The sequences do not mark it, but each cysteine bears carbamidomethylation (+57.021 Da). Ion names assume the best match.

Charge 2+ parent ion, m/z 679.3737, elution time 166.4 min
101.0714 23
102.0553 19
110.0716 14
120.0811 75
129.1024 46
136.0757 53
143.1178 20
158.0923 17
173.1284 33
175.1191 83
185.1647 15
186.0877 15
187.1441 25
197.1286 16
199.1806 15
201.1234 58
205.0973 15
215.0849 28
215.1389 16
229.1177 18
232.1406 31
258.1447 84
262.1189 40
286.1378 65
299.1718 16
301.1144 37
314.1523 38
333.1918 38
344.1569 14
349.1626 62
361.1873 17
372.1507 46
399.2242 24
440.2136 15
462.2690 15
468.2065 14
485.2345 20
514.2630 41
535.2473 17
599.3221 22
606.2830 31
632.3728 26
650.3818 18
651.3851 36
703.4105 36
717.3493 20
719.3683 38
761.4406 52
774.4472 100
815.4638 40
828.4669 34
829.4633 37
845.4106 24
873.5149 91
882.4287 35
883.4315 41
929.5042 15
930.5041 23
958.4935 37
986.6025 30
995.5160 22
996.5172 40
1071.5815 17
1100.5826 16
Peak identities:
175.1191	y1
462.2690	y4
632.3728	y6
703.4105	y7
774.4472	y8
873.5149	y9
986.6025	y10
301.1144	b3
372.1507	b4
485.2345	b5
158.0923	y1-NH3
468.2065	b5-NH3
344.1569	a4
299.1718	internal-NAL
First choice: ADNALVAAAVLSSR - 99%
Formula: C57H100N18O20 | Monoisotopic mass: 1356.7361 Da | Error: -2.4 ppm | Cleavages seen: 8 of 13 | Precursor neutral mass: 1356.733 Da | Peptide ends: one end was not made by the enzyme

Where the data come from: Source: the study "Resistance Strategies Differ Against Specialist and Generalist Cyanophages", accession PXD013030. Experimental condition: organism: Synechococcus; treatment: cyanophage infection. Digestion was done with trypsin. Note that the data were acquired on Q Exactive with HCD fragmentation.